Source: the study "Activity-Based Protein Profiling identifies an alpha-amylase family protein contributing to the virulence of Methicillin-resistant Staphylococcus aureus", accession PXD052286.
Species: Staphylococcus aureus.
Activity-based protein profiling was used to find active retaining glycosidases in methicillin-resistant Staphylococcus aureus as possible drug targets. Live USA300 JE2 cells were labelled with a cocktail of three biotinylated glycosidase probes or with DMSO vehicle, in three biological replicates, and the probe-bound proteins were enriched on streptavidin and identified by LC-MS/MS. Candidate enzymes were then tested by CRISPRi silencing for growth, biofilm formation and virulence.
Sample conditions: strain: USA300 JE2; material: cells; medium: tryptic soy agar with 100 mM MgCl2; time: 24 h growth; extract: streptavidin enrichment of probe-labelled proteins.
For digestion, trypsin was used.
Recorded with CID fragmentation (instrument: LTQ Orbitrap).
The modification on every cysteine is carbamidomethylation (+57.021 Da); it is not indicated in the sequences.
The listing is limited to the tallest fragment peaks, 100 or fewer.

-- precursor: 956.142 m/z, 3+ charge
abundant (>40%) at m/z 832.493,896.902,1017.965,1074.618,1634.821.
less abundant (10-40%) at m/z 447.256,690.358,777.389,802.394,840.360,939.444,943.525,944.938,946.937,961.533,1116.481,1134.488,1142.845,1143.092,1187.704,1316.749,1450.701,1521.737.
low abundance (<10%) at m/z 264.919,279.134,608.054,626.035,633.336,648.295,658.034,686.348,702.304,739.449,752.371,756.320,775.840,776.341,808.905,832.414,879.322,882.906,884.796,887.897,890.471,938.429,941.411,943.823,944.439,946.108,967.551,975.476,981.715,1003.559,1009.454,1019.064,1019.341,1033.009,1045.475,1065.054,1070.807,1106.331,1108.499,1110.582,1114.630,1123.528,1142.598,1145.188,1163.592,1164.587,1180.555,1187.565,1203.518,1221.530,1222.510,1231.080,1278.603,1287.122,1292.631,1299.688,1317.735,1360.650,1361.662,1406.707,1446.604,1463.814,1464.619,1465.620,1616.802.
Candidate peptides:
* SHHNVGGLPEDMEFELIEPINTLFK, probability 0.90
Mods: none | Theoretical neutral mass: 2865.4007 Da | Explained intensity: 50% | Bond coverage: 9 of 24 | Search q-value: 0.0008 | Protein's organism: Staphylococcus aureus | Order taken from the database: S1-L8, P9-E13, P19-L23
Peak identities: 279.134 (b(5)-18^2), 702.304 (b(13)^2), 775.840 (b(14)^2), 776.341 (b(14)^2 iso1), 802.394 (b(8)), 832.493 (y(7)), 840.360 (b(15)^2), 887.897 (b(16)-18^2), 896.902 (b(16)^2), 943.525 (y(8)-18), 944.439 (b(17)-18^2), 944.938 (b(17)-17^2), 961.533 (y(8)), 975.476 (y(16)-18^2), 1009.454 (b(18)-17^2), 1017.965 (b(18)^2), 1033.009 (y(17)^2), 1074.618 (y(9)), 1187.704 (y(10)), 1278.603 (b(23)-17^2), 1287.122 (b(23)^2), 1316.749 (y(11)), 1360.650 (b(24)^2), 1463.814 (y(12))